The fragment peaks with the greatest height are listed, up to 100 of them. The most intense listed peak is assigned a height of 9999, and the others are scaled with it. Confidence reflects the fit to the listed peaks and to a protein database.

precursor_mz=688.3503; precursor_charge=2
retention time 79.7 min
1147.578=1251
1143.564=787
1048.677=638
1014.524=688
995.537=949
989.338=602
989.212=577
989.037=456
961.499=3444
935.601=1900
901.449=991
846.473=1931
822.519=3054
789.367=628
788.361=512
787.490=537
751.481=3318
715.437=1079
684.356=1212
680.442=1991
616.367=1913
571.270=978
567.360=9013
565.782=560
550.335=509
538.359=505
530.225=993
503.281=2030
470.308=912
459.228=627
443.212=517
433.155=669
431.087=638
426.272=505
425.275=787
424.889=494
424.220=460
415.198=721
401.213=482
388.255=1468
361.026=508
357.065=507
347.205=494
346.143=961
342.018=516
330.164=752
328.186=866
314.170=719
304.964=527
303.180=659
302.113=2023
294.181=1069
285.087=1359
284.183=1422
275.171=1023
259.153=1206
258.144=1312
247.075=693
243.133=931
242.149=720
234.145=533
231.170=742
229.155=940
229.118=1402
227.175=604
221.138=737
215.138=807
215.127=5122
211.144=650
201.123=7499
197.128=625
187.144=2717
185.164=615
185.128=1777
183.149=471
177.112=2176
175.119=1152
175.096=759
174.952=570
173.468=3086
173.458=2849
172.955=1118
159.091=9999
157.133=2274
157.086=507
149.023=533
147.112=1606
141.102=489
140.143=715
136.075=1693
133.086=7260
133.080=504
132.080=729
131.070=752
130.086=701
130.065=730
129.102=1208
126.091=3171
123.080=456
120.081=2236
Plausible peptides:
* DLWN[Deamidated]MVLDLQK 99%
Mods: deamidation on N4
Chemical formula: C62H98N14O19S
Matched intensity: 30%
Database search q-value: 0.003
Precursor neutral mass: 1374.686 Da
Order taken from the database: D1-L2
Assignments:
y1: 147.112
y2: 275.171
y3: 388.255
y4: 503.281
y5: 616.367
y6: 715.437
y7: 846.473
y8: 961.499
y9: 1147.578
b2: 229.118
b3: 415.198
b4: 530.225
y1-18: 129.102
y1-17: 130.086
y2-17: 258.144
y9-17(2+): 565.782
a2: 201.123
internal VLD: 328.186
internal N[Deamidated]MV: 346.143
internal WN[Deamidated]M: 433.155
internal N[Deamidated]MVL: 459.228
immonium W: 159.091

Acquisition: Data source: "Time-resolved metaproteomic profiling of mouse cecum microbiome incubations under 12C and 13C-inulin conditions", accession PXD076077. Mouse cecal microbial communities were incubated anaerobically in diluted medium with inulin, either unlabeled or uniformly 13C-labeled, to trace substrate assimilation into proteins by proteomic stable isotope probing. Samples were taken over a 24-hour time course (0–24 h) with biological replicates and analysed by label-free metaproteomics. Proteins were cut into peptides with trypsin. Run on Orbitrap Fusion, fragmented with HCD.